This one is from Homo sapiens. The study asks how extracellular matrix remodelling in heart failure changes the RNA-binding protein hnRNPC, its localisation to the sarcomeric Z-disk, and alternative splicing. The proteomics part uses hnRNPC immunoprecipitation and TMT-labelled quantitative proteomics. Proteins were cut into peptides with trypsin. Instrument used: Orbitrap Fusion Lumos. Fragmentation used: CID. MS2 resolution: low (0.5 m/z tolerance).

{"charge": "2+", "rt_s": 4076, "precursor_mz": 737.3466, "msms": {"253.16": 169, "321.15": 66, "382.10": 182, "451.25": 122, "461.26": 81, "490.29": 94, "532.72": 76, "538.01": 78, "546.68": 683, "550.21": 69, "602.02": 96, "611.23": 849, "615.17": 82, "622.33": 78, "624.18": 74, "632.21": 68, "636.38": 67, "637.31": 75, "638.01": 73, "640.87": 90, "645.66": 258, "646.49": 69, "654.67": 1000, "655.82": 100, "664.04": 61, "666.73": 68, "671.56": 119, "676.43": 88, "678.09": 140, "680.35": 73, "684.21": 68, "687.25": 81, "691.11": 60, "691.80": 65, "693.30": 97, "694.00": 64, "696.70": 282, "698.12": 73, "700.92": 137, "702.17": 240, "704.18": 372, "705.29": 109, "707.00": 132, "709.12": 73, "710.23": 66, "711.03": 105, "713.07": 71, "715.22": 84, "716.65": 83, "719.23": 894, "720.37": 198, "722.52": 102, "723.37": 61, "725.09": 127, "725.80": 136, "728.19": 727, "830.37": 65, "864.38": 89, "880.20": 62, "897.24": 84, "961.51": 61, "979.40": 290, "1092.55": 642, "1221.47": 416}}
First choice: [TMTpro]-GVNEC[Carbamidomethyl]DIESF
Match confidence: 0.99
Mass error: +0.6 ppm | Explained intensity: 29% | Backbone bonds with an ion: 6 of 9 | Protein: Tubulointerstitial nephritis antigen-like (TINAGL1, Q9GZM7) | Protein's organism: Homo sapiens | Precursor neutral mass: 1472.679 Da | Specificity: one end was not made by the enzyme | Residues whose order the peaks leave open: G1-V2, N3-E4, S9-F10
Identified fragments: precursor-H2O^2 728.19, b7 1092.55, b8 1221.47, b4 704.18, b6 979.40, y3 382.10, y2 253.16, b4 13C 705.29, b5 864.38, a4 676.43, b2 461.26, b4-NH3 687.25, b6-H2O 961.51